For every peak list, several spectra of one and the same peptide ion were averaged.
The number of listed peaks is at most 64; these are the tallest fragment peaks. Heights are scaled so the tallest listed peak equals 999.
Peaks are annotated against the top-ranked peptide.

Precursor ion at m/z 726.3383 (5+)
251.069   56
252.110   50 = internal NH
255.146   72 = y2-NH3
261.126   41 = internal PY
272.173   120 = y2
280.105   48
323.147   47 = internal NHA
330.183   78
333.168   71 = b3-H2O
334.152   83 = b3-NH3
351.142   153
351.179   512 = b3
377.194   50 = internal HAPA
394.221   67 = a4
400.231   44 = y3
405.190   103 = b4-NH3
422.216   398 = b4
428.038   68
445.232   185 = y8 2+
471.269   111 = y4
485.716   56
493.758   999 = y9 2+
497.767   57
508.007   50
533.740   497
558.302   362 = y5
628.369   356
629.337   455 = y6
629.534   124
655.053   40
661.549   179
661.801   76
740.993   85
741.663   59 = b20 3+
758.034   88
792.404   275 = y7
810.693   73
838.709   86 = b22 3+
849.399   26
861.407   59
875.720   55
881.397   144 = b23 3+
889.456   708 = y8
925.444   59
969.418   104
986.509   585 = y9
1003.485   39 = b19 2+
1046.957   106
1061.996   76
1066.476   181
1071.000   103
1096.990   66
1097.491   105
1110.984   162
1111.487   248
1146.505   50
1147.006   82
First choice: VNHAPANAQEHEAARPSPQH(ph)QYQPPYASAQPR
Confidence: 90%
Modifications: phosphorylation on H20 | Theoretical neutral mass: 3626.6553 Da | Matched intensity: 61% | Cleavages seen: 13 of 31 | From protein: Cell division protein ZipA (zipA, P77173) | Protein positions: 71-102 | Taxon: Escherichia coli | Order taken from the database: V1-H3, P5-Q19, Q21-Y22, P31-R32

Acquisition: Taxonomy: Escherichia coli. The data were collected using HCD fragmentation.